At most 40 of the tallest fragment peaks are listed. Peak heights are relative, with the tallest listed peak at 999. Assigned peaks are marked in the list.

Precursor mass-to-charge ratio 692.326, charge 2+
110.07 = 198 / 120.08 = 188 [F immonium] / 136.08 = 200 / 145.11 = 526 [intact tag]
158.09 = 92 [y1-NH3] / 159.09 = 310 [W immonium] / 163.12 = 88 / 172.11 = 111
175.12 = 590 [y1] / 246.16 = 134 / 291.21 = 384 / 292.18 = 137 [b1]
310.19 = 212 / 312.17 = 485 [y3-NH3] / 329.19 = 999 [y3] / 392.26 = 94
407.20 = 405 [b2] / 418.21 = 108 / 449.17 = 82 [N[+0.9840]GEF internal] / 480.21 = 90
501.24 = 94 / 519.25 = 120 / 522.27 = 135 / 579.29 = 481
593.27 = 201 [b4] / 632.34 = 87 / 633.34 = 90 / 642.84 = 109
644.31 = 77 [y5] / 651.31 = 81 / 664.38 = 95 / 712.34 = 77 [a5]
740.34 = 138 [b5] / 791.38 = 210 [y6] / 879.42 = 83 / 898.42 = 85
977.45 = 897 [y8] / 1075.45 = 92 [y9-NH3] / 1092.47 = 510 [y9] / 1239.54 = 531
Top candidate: [+144.1021]-FN[+0.9840]GEFWEPGR (prob. 99%)
PTMs: an iTRAQ 4-plex tag on the N-terminus and deamidation on N2 | Molecular formula: C62[13C]3H86N15[15N]O18 | Explained intensity: 63% | Backbone bonds with an ion: 6 of 9 | Protein match: CD109 antigen (Cd109, Q8R422) | Residues whose order the peaks leave open: G3-E4, W6-E7, P8-G9

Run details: This one is from Mus musculus. For digestion, trypsin was used. Data were collected on Q Exactive.